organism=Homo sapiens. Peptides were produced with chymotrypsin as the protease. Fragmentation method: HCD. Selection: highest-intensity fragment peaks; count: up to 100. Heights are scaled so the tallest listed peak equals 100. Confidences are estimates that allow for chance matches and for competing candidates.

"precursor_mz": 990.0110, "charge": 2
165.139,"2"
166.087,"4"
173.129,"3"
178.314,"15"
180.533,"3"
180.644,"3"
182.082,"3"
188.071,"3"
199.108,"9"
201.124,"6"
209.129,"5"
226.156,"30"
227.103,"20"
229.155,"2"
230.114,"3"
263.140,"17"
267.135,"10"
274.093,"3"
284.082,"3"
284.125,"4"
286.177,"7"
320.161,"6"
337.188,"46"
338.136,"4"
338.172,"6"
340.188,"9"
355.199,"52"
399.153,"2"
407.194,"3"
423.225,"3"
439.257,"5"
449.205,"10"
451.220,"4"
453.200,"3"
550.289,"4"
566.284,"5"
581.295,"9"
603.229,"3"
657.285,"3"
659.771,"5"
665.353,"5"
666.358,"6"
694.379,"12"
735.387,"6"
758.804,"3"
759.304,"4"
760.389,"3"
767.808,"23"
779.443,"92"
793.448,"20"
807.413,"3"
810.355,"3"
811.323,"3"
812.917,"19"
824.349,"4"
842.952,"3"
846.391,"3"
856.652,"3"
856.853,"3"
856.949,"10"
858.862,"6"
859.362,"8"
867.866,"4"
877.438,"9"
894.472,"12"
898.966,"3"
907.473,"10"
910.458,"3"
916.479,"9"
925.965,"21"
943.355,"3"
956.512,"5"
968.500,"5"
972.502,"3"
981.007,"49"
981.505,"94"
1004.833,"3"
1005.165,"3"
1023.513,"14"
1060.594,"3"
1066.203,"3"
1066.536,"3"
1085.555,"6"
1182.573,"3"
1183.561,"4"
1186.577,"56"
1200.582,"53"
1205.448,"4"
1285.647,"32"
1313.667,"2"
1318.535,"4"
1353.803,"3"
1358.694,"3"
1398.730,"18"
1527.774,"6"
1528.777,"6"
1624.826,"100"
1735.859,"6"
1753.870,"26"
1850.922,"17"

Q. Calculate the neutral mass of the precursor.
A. 1978.007 Da, found by subtracting 1.00728 from the m/z and multiplying the difference by 2.

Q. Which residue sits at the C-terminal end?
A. Phenylalanine (F).

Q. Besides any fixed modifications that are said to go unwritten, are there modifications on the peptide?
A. No, none.

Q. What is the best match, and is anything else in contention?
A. KPEPELVYEDLRGSVTF 0.99

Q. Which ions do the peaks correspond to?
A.
| m/z | ion |
|---|---|
| 166.09 | y1 +F |
| 267.14 | y2 +T |
| 666.36 | y6 |
| 779.44 | y7 +L |
| 894.47 | y8 +D |
| 1023.51 | y9 +E |
| 1186.58 | y10 +Y |
| 1285.65 | y11 +V |
| 1398.73 | y12 +L |
| 1527.77 | y13 +E |
| 1624.83 | y14 +P |
| 812.92 | y14(2+) |
| 1753.87 | y15 +E |
| 877.44 | y15(2+) |
| 1850.92 | y16 +P |
| 925.97 | y16(2+) |
| 226.16 | b2 +KP |
| 355.20 | b3 +E |
| 581.30 | b5 +PE |
| 694.38 | b6 +L |
| 793.45 | b7 +V |
| 956.51 | b8 +Y |
| 1085.56 | b9 +E |
| 1200.58 | b10 +D |
| 1313.67 | b11 +L |
| 735.39 | b12(2+) +R |
| 807.41 | b14(2+) +GS |
| 856.95 | b15(2+) +V |
| 907.47 | b16(2+) +T |
| 1735.86 | y15-18 |
| 209.13 | b2-17 |
| 337.19 | b3-18 |
| 338.17 | b3-17 |
| 1182.57 | b10-18 |
| 1183.56 | b10-17 |
| 898.97 | b16-17(2+) |
| 981.01 | prec-18(2+) |
| 981.51 | prec-17(2+) |
| 173.13 | int. VT-28 |
| 199.11 | int. PE-28 |
| 201.12 | int. VT |
| 227.10 | int. PE |
| 263.14 | int. VY |
| 340.19 | int. PEL |
| 439.26 | int. PELV |
| 453.20 | int. PEPE |
| 566.28 | int. PEPEL |
| 665.35 | int. PEPELV |
| 1528.78 | y13 13C |

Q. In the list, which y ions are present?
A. y1, y2, y6, y7, y8, y9, y10, y11, y12, y13, y14, y15 and y16.

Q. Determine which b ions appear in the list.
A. b2, b3, b5, b6, b7, b8, b9, b10, b11, b12, b14, b15 and b16.

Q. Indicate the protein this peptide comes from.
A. Polymeric immunoglobulin receptor (PIGR, P01833), residues 239 to 255.